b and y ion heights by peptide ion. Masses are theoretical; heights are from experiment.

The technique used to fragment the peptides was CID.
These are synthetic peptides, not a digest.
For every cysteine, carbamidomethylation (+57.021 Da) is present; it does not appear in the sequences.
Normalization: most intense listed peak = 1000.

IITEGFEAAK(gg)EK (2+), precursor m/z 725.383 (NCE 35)
227.175 [60] b2
276.155 [50] y2
328.223 [50] b3
457.266 [40] b4
497.254 [50] y8^2+
514.287 [30] b5
518.293 [250] y3
561.775 [20] y9^2+
589.330 [320] y4
612.299 [1000] y10^2+
660.367 [410] y5
661.356 [140] b6
668.841 [260] y11^2+
789.410 [400] y6
790.398 [150] b7
861.435 [60] b8
932.472 [80] b9
936.479 [220] y7
993.500 [570] y8
1122.543 [180] y9
1174.610 [80] b10
1223.590 [460] y10
1303.653 [60] b11

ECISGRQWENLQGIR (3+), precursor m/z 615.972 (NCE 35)
175.119 [20] y1
288.203 [20] y2
290.081 [50] b2
293.687 [70] y5^2+
345.224 [250] y3
350.709 [30] y6^2+
403.165 [20] b3
415.230 [20] y7^2+
416.193 [10] b7^2+
473.283 [420] y4
508.270 [50] y8^2+
509.232 [30] b8^2+
572.299 [40] y9^2+
573.753 [50] b9^2+
586.367 [140] y5
630.775 [10] b10^2+
650.349 [40] y10^2+
678.860 [670] y11^2+
687.317 [70] b11^2+
700.410 [290] y6
722.376 [1000] y12^2+
751.346 [30] b12^2+
778.918 [460] y13^2+
779.857 [100] b13^2+
829.453 [120] y7
831.378 [30] b7
836.399 [30] b14^2+
858.934 [40] y14^2+
1015.532 [30] y8

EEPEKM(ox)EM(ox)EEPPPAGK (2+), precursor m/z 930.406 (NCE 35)
275.171 [10] y3
372.224 [50] y4
469.277 [90] y5
566.330 [530] y6
583.223 [20] b9^2+
613.283 [20] b5
688.315 [70] y12^2+
695.372 [50] y7
696.271 [20] b11^2+
744.797 [60] b12^2+
793.323 [20] b13^2+
801.363 [1000] y14^2+
824.415 [40] y8
828.842 [20] b14^2+
857.353 [150] b15^2+
865.884 [230] y15^2+
889.361 [910] b7
971.450 [40] y9
1036.396 [210] b8
1100.493 [60] y10
1165.439 [20] b9
1247.528 [50] y11
1294.481 [270] b10
1391.534 [30] b11
1488.587 [20] b12
1656.677 [10] b14